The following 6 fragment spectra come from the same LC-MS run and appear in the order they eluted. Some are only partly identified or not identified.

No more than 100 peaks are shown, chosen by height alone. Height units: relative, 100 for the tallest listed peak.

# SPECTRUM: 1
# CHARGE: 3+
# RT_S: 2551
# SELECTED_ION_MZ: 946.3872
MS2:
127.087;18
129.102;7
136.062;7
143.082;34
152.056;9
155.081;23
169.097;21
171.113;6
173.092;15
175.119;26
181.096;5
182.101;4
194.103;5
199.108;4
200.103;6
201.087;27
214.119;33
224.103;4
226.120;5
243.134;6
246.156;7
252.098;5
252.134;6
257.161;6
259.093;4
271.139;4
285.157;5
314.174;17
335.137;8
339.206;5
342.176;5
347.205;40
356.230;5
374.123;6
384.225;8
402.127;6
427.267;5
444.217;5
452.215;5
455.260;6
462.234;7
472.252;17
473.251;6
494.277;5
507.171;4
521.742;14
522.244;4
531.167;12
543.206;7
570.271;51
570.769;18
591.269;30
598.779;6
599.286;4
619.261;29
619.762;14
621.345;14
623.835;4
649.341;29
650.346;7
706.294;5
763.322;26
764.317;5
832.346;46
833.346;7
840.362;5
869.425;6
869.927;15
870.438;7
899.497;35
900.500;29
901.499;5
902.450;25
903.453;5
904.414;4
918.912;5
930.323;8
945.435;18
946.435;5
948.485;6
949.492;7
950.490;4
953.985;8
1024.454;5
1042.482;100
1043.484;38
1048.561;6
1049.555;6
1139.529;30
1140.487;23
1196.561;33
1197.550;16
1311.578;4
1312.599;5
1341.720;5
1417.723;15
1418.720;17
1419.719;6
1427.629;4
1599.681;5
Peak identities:
y1	175.12
y2	246.16
y3	347.21
y4	462.23
y5	591.27
y6	706.29
y7	763.32
y8	930.32
y11^2	619.26
b2	143.08
b3	214.12
b4	285.16
b5	342.18
b6	455.26
b8	649.34
y4-H2O	444.22
y8-H3PO4	832.35
y10-H3PO4	1042.48
y10-H3PO4^2	521.74
y11-H3PO4	1139.53
y11-H3PO4^2	570.27
y12-H3PO4	1196.56
y12-H3PO4^2	598.78
y13-H3PO4	1311.58
b7-H2O	494.28
b11-H3PO4	902.45
a4	257.16
a6	427.27
a8	621.35
int. PG-CO	127.09
int. PG	155.08
int. GL	171.11
int. TA	173.09
int. AAG	200.10
int. GPP	252.13
int. AAAG	271.14
int. PGGSED	543.21
y10-H3PO4^2 isotope	522.24
y11-H3PO4^2 isotope	570.77
y12-H3PO4^2 isotope	599.29
y11^2 isotope	619.76
b8 isotope	650.35
y8-H3PO4 isotope	833.35
b11-H3PO4 isotope	903.45
y10-H3PO4 isotope	1043.48
Peptide candidates:
- AAAAGLGHPSS(+79.97)PGGSEDGPPIS(+79.97)GDEDTAR selected as M+1, 65%
- AAAAGLGHPS(+79.97)SPGGSEDGPPIS(+79.97)GDEDTAR selected as M+1, 25%
- AAAAGLGHPSSPGGS(+79.97)EDGPPIS(+79.97)GDEDTAR selected as M+1, 10%
The site of the modification is ambiguous.

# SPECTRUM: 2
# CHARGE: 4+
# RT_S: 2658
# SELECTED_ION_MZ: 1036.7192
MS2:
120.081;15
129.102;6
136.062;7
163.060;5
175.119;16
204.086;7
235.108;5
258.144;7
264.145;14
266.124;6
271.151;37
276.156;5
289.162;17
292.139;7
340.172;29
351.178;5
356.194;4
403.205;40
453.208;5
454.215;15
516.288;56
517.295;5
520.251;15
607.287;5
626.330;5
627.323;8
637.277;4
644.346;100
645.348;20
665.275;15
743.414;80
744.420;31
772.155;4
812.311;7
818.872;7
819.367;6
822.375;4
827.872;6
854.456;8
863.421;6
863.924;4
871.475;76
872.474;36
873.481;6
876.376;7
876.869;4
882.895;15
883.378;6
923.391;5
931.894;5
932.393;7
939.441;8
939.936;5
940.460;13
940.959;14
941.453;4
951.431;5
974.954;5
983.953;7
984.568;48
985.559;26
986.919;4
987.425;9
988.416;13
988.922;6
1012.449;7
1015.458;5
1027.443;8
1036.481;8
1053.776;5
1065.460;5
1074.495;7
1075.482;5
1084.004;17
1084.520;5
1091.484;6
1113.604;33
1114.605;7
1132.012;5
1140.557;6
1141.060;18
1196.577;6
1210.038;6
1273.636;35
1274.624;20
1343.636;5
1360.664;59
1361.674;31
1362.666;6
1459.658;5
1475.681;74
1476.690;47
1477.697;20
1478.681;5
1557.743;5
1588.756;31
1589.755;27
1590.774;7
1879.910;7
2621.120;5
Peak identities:
y1	175.12
y2	289.16
y3	403.21
y4	516.29
y5	644.35
y6	743.41
y7	871.48
y8	984.57
y9	1113.60
y10	1273.64
y11	1360.66
y12	1475.68
y13	1588.76
y14^2	863.42
y16	1879.91
y16^2	940.46
y19^2	1084.00
y20^2	1140.56
b2	271.15
b5	665.28
b6	812.31
b15^2	931.89
b16^2	988.42
y5-NH3	627.32
y7-NH3	854.46
y11-NH3	1343.64
b3-H3PO4	340.17
b4-H3PO4	454.22
b7-CH4SO	876.38
b14-H3PO4^2	818.87
b15-H3PO4^2	882.90
b16-H3PO4^2	939.44
b17-H3PO4^2	974.95
a5	637.28
int. HQ	266.12
int. PGH	292.14
int. QVQ	356.19
int. HLDS	453.21
int. PGHLD	520.25
int. PGHLDS	607.29
y4 isotope	517.30
y5 isotope	645.35
y6 isotope	744.42
b14-H3PO4^2 isotope	819.37
y14^2 isotope	863.92
y7 isotope	872.47
y7 2nd isotope	873.48
b15^2 isotope	932.39
b16-H3PO4^2 isotope	939.94
y16^2 isotope	940.96
y16^2 2nd isotope	941.45
b16^2 isotope	988.92
y9 isotope	1114.61
y20^2 isotope	1141.06
y11 isotope	1361.67
y11 2nd isotope	1362.67
y12 isotope	1476.69
y12 2nd isotope	1477.70
y13 isotope	1589.76
Peptide candidates:
- RNS(+79.97)NLM(+15.99)QANQTENHQLAESPGHLDSC(+57.02)ELQVQLNNR selected as M+2, 99%

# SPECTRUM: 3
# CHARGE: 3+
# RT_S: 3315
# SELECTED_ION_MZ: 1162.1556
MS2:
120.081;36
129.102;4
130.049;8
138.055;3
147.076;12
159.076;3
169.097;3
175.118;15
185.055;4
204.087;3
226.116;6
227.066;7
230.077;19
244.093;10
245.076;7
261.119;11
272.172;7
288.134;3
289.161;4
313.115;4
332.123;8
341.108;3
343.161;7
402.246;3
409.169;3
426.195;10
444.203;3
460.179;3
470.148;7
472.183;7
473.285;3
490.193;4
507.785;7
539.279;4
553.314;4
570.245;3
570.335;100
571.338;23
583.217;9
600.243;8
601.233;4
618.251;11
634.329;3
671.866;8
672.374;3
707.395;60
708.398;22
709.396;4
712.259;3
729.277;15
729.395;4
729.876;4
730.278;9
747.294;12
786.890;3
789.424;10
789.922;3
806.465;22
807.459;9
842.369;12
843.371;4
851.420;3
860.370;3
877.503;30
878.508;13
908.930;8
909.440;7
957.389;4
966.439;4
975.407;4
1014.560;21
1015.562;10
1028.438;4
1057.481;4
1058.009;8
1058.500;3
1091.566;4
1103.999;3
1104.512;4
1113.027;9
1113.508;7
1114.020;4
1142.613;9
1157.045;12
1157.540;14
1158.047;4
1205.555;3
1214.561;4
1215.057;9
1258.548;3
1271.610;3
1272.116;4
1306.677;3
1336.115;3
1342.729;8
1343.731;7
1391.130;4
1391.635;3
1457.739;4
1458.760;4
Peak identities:
y1	175.12
y2	289.16
y3	402.25
y4	473.29
y5	570.34
y6	707.40
y7	806.47
y8	877.50
y9	1014.56
y9^2	507.79
y10	1142.61
y12	1342.73
y12^2	671.87
y13	1457.74
y13^2	729.40
y14^2	786.89
y15^2	851.42
y16^2	908.93
y17^2	966.44
b2	159.08
y5-NH3	553.31
y7-NH3	789.42
y19-H3PO4^2	1057.48
y21-H3PO4^2	1157.05
y22-H3PO4^2	1214.56
b3-H2O	288.13
b5-H3PO4	490.19
b6-H3PO4	618.25
b7-H3PO4	747.29
b8-H3PO4	860.37
b9-H3PO4	975.41
int. PA	169.10
int. DE-H2O	227.07
int. DQ	244.09
int. DE	245.08
imm. F	120.08
y5 isotope	571.34
y6 isotope	708.40
y6 2nd isotope	709.40
y8 isotope	878.51
y9 isotope	1015.56
y21-H3PO4^2 isotope	1157.54
y21-H3PO4^2 2nd isotope	1158.05
y22-H3PO4^2 isotope	1215.06
y12 isotope	1343.73
Peptide candidates:
- GTFS(+79.97)DQELDAQS(+79.97)LDDEDDSLQHAVHPALNR selected as M+1, 95%
- GT(+79.97)FSDQELDAQS(+79.97)LDDEDDSLQHAVHPALNR selected as M+1, 5%
The site of the modification is ambiguous.

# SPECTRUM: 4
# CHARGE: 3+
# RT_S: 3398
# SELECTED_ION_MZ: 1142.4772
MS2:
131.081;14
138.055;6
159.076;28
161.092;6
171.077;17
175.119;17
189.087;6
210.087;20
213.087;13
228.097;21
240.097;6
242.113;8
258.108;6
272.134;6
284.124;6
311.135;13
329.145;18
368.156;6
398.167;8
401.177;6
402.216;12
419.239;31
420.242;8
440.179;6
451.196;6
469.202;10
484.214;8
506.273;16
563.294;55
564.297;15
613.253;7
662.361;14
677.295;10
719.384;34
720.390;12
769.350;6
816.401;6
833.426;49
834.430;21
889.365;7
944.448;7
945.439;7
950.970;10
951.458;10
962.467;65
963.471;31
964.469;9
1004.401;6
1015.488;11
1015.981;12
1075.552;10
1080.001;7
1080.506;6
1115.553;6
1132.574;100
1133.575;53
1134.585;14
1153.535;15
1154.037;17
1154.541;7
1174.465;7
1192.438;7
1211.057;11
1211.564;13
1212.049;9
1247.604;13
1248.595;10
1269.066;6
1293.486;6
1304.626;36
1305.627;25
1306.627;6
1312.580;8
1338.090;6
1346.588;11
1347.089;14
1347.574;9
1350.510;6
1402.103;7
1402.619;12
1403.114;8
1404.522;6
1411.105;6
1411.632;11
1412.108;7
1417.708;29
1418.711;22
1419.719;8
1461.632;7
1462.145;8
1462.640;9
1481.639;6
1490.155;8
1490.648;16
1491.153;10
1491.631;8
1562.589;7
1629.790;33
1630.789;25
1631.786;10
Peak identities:
y1	175.12
y3	419.24
y4	506.27
y5	563.29
y6	662.36
y7	719.38
y8	833.43
y9	962.47
y10	1075.55
y11	1132.57
y12	1247.60
y13	1304.63
y14	1417.71
y16	1629.79
y18^2	950.97
y19^2	1015.49
y20^2	1080.00
y21^2	1153.54
y22^2	1211.06
b2	159.08
y3-NH3	402.22
y8-NH3	816.40
y9-H2O	944.45
y9-NH3	945.44
y11-NH3	1115.55
y25-H3PO4^2	1346.59
y26-H3PO4^2	1411.11
y27-H3PO4^2	1461.63
y28-H3PO4^2	1490.16
b3-H2O	228.10
b4-H2O	329.15
a2	131.08
int. ST-CO	161.09
int. ST-H2O	171.08
int. ST	189.09
int. DP	213.09
int. GSP	242.11
int. RD	272.13
int. ERD	401.18
int. RDPD	484.21
y3 isotope	420.24
y5 isotope	564.30
y7 isotope	720.39
y8 isotope	834.43
y9 isotope	963.47
y9 2nd isotope	964.47
y19^2 isotope	1015.98
y20^2 isotope	1080.51
y11 isotope	1133.58
y11 2nd isotope	1134.59
y21^2 isotope	1154.04
y21^2 2nd isotope	1154.54
y22^2 isotope	1211.56
y13 isotope	1305.63
y13 2nd isotope	1306.63
y25-H3PO4^2 isotope	1347.09
y14 isotope	1418.71
y14 2nd isotope	1419.72
y27-H3PO4^2 isotope	1462.15
y27-H3PO4^2 2nd isotope	1462.64
y28-H3PO4^2 isotope	1490.65
y28-H3PO4^2 2nd isotope	1491.15
y16 isotope	1630.79
y16 2nd isotope	1631.79
Peptide candidates:
- ASSTGTES(+79.97)SDDFEERDPDLGDGIENGVGSPFR selected as M+2, 50%
- ASSTGTESS(+79.97)DDFEERDPDLGDGIENGVGSPFR selected as M+2, 50%
The site of the modification is ambiguous.

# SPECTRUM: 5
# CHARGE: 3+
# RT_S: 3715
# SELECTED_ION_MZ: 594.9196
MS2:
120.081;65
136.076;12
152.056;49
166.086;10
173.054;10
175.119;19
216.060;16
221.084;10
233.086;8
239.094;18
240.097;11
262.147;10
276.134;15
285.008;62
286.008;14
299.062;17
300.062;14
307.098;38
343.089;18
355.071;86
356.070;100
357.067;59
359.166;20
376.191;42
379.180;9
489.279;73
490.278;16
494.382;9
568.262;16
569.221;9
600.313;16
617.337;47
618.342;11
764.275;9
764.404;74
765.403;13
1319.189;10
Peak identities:
y1	175.12
y2	262.15
y3	376.19
y4	489.28
y5	617.34
y6	764.40
b2	173.05
y3-NH3	359.17
y5-NH3	600.31
int. FQ	276.13
imm. F	120.08
imm. Y	136.08
y4 isotope	490.28
y5 isotope	618.34
y6 isotope	765.40
Peptide candidates:
- GDQ(+0.98)S(+79.97)TDYGIFQINSR selected as M+1, 80%
- GDQS(+79.97)TDYGIFQINSR selected as M+2, 5%
Either deamidation, or the instrument picked a heavier isotope.

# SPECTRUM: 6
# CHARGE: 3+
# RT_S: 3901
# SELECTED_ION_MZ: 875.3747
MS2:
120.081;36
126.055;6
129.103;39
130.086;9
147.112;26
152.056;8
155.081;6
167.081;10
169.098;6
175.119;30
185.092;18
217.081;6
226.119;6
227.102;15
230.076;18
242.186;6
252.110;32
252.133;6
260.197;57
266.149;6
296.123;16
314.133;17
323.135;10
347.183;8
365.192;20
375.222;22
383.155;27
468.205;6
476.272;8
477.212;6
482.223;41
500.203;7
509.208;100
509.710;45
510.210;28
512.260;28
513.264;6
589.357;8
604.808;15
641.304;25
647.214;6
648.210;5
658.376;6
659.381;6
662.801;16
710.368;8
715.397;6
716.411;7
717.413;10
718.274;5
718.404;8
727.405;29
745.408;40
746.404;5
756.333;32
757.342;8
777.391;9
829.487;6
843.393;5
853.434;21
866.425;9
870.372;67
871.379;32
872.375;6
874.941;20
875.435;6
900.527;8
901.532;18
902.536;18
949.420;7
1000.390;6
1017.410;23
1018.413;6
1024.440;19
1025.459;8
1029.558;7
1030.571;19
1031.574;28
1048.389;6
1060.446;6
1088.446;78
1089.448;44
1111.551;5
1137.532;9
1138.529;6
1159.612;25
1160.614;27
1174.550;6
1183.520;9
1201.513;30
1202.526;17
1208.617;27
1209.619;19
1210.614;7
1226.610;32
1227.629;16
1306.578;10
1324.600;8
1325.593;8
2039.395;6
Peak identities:
y1	147.11
y2	260.20
y3	375.22
y4	476.27
y5	589.36
y7	843.39
b2	252.11
b3	365.19
b4	512.26
b5	641.30
b6	756.33
b7	870.37
b8	1017.41
b8^2	509.21
b9	1088.45
b10	1201.51
y1-H2O	129.10
y1-NH3	130.09
y2-H2O	242.19
y6-H3PO4	658.38
y7-H3PO4	745.41
y12-H3PO4	1324.60
y12-H3PO4^2	662.80
b3-H2O	347.18
b8-NH3	1000.39
b8-H2O^2	500.20
b10-CH4SO	1137.53
b10-H2O	1183.52
a9	1060.45
int. PS-H2O	167.08
int. PS	185.09
int. SE	217.08
int. DN	230.08
int. PSE-H2O	296.12
int. PSE	314.13
imm. F	120.08
b8^2 isotope	509.71
b8^2 2nd isotope	510.21
b4 isotope	513.26
y6-H3PO4 isotope	659.38
b6 isotope	757.34
b7 isotope	871.38
b7 2nd isotope	872.38
b8 isotope	1018.41
b9 isotope	1089.45
b10-CH4SO isotope	1138.53
b10 isotope	1202.53
y12-H3PO4 isotope	1325.59
Peptide candidates:
- HNLFEDNM(+15.99)ALPSES(+79.97)VSS(+79.97)LTDLK selected as M+1, 50%
- HNLFEDNM(+15.99)ALPS(+79.97)ESVSS(+79.97)LTDLK selected as M+1, 35%
- HNLFEDNM(+15.99)ALPSES(+79.97)VS(+79.97)SLTDLK selected as M+1, 5%
- HNLFEDNM(+15.99)ALPS(+79.97)ESVS(+79.97)SLTDLK selected as M+1, 5%
The site of the modification is ambiguous.

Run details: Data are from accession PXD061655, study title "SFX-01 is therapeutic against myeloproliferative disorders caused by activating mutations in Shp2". Sample organism: Mus musculus. Cleaved with trypsin. MS used: Q Exactive.